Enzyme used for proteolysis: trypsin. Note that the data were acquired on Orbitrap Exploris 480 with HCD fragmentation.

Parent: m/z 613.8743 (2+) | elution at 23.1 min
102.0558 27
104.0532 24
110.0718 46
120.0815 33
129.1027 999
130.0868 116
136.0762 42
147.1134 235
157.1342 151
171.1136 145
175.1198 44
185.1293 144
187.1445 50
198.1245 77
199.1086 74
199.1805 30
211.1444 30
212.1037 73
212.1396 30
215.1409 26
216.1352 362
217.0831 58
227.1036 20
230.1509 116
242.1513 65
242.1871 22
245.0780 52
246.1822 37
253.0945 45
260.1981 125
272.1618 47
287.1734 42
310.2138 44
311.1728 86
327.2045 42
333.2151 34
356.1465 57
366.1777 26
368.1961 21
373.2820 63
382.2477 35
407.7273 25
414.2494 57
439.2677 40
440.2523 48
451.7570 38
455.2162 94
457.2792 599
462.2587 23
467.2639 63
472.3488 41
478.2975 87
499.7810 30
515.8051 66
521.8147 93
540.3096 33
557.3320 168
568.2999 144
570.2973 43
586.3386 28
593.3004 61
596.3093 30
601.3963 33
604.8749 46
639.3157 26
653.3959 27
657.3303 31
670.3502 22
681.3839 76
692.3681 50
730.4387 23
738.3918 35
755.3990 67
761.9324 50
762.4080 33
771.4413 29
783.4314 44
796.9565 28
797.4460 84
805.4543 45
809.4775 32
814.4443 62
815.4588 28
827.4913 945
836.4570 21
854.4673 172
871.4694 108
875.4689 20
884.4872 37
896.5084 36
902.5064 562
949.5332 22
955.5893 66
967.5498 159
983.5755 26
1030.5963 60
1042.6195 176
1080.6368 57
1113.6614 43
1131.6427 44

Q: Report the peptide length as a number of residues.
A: Number of residues: 11.

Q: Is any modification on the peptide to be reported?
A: Nope.

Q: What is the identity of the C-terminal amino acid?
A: It is lysine (K).

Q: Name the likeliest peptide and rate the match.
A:
#1 LASKPEEVLLK: firm

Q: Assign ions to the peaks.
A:
102.0558	imm(E)
129.1027	y1-H2O
130.0868	y1-NH3
147.1134	y1
157.1342	a2
185.1293	b2
242.1871	y2-H2O
260.1981	y2
272.1618	b3
287.1734	ASK internal
356.1465	PEE internal
373.2820	y3
382.2477	b4-H2O
414.2494	y7(2+)
455.2162	PEEV internal
472.3488	y4
478.2975	y8(2+)
521.8147	y9(2+)
557.3320	y10(2+)
568.2999	PEEVL internal
601.3963	y5
604.8749	precursor-H2O(2+)
681.3839	PEEVLL internal
730.4387	y6
755.3990	b7
809.4775	y7-H2O
827.4913	y7
836.4570	b8-H2O
854.4673	b8
949.5332	b9-H2O
955.5893	y8
967.5498	b9
1042.6195	y9
1080.6368	b10
1113.6614	y10

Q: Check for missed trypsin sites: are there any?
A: It has none.

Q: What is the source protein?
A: Large ribosomal subunit protein uL13 (rplM, Q728T4, Nitratidesulfovibrio vulgaris), residues 93 to 103.

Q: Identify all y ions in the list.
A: y1, y2, y3, y4, y5, y6, y7, y8, y9 and y10.